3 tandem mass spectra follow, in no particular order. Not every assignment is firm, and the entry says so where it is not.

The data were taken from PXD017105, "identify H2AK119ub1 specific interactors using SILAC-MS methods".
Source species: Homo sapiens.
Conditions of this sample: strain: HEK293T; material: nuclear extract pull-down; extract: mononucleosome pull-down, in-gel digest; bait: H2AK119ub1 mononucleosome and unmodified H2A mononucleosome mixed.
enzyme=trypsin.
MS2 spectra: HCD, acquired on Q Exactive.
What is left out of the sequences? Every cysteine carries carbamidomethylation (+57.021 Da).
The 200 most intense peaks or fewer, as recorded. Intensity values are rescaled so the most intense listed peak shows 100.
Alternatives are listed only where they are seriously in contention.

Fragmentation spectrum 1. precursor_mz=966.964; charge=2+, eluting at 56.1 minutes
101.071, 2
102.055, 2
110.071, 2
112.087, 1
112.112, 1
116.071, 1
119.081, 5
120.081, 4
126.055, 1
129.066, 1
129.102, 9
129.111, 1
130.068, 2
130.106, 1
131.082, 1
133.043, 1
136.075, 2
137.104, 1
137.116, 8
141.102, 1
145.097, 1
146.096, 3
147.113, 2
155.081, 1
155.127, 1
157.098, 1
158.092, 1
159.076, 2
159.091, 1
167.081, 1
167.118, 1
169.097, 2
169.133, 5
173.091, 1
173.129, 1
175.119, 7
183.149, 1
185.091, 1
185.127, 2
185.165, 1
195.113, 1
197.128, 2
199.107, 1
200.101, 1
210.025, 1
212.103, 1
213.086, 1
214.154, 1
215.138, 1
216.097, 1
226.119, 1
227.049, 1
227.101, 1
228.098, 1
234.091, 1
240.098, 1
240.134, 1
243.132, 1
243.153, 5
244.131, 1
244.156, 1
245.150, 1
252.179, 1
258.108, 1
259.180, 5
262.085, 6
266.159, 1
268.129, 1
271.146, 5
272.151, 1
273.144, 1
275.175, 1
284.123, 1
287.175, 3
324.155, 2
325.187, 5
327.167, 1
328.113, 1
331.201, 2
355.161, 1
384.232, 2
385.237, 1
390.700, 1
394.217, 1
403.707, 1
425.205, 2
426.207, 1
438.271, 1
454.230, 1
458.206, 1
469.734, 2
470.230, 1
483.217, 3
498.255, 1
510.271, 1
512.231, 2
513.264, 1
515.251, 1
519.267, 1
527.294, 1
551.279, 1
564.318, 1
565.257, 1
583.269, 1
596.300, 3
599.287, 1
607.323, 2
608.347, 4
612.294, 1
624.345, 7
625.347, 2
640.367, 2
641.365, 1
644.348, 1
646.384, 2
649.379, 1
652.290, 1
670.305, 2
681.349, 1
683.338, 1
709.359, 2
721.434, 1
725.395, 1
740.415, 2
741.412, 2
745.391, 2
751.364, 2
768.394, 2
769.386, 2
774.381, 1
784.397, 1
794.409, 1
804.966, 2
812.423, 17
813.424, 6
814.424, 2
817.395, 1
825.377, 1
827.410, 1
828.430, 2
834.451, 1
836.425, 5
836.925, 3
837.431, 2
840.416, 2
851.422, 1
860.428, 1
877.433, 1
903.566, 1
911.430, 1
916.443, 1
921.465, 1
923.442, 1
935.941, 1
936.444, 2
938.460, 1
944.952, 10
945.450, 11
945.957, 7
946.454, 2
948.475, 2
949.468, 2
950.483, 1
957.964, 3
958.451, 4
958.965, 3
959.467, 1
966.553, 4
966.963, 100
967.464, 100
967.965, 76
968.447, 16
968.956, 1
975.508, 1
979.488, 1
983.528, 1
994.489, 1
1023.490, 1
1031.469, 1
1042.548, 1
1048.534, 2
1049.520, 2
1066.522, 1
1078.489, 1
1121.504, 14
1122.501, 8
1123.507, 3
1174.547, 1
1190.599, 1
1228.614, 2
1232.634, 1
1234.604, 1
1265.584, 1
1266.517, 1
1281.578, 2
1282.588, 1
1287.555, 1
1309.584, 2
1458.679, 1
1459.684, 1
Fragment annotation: y1 = 175.12; y5 = 527.29; y6 = 624.35; y7 = 725.40; y8 = 812.42; y15²⁺ = 836.43; y16²⁺ = 916.44; b2 = 262.09; b4 = 458.21; b9 = 1121.50; b11 = 1309.58; y1-NH3 = 158.09; y5-NH3 = 510.27; y6-NH3 = 607.32; y8-H2O = 794.41; y10-NH3 = 1031.47; a2 = 234.09; prec-H2O²⁺ = 957.96; prec-NH3²⁺ = 958.45; prec²⁺ = 966.96; internal PVQ = 325.19; internal PVQL = 438.27; imm(Q) = 101.07; imm(R-NH3) = 112.09; imm(C(cam)) = 133.04; imm(W) = 159.09; y6 13C = 625.35; y8 13C = 813.42; y8 13C2 = 814.42; y15²⁺ 13C = 836.93; y15²⁺ 13C2 = 837.43; prec²⁺ 13C = 967.46; prec²⁺ 13C2 = 967.97; b9 13C = 1122.50; b9 13C2 = 1123.51
Peptide: TCPVQLWVDSTPPPGTR, carrying a sodium ion in place of a proton (+21.982 Da) at an undetermined site (tentative)

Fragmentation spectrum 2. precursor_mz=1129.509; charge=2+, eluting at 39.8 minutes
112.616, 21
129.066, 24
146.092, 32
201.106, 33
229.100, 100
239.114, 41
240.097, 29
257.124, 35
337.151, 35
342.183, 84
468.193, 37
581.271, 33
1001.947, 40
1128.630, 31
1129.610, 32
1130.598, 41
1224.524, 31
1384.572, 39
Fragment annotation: y10 = 1224.52; y11 = 1384.57; b2 = 257.12; b2-H2O = 239.11; b2-NH3 = 240.10; b3-NH3 = 337.15; b4-NH3 = 468.19; b5-NH3 = 581.27; internal PM-CO = 201.11; internal PM = 229.10; internal PMI = 342.18
Peptide: QQPMIYICGECHTENEIK(+8.01) (tentative)

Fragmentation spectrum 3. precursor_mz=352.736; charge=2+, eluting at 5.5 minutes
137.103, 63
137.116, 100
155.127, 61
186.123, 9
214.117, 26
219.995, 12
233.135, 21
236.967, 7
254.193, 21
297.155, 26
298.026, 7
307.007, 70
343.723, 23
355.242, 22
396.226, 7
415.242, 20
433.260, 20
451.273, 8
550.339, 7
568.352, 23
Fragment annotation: y1 = 155.13; y6 = 568.35; b6 = 550.34; y1-H2O = 137.12; prec-H2O²⁺ = 343.72
Peptide: K(+8.01)GLATAK(+8.01) (tentative)